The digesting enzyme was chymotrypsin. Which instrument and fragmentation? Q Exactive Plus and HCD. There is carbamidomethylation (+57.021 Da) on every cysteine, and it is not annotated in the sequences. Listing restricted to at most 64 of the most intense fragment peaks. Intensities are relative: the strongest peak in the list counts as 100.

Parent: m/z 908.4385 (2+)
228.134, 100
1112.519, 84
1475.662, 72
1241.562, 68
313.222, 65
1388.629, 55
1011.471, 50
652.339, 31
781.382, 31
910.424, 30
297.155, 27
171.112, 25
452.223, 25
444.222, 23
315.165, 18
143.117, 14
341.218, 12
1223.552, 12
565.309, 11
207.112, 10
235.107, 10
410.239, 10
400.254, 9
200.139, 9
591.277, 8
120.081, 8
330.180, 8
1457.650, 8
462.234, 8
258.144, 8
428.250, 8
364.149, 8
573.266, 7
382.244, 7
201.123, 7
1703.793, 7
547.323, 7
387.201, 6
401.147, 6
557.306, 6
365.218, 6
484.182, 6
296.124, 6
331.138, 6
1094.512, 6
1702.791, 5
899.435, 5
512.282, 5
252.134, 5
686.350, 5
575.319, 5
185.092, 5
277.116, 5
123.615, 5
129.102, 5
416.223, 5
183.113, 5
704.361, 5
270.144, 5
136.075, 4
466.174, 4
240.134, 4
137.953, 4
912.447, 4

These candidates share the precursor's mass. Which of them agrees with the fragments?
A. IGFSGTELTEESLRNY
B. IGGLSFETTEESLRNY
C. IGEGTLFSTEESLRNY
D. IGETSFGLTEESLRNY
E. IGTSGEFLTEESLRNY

B, which is IGGLSFETTEESLRNY. b and y ion matches: 10 for A, 18 for B, 9 for C, 9 for D and 9 for E.

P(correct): 99%
Peak assignments: [(296.124, "y2"), (452.223, "y3"), (565.309, "y4"), (652.339, "y5"), (781.382, "y6"), (910.424, "y7"), (1011.471, "y8"), (1112.519, "y9"), (1241.562, "y10"), (1388.629, "y11"), (1475.662, "y12"), (1702.791, "y15"), (171.112, "b2"), (228.134, "b3"), (341.218, "b4"), (428.250, "b5"), (575.319, "b6"), (704.361, "b7"), (1094.512, "y9-H2O"), (1223.552, "y10-H2O"), (1457.650, "y12-H2O"), (410.239, "b5-H2O"), (557.306, "b6-H2O"), (686.350, "b7-H2O"), (143.117, "a2"), (200.139, "a3"), (313.222, "a4"), (400.254, "a5"), (547.323, "a6"), (899.435, "precursor-H2O++"), (183.113, "int LS-H2O"), (201.123, "int LS"), (207.112, "int SF-CO"), (235.107, "int SF"), (240.134, "int GLS-H2O"), (258.144, "int GLS"), (277.116, "int FE"), (315.165, "int GGLS"), (364.149, "int SFE"), (120.081, "immonium F"), (136.075, "immonium Y"), (1703.793, "y15 M+1")]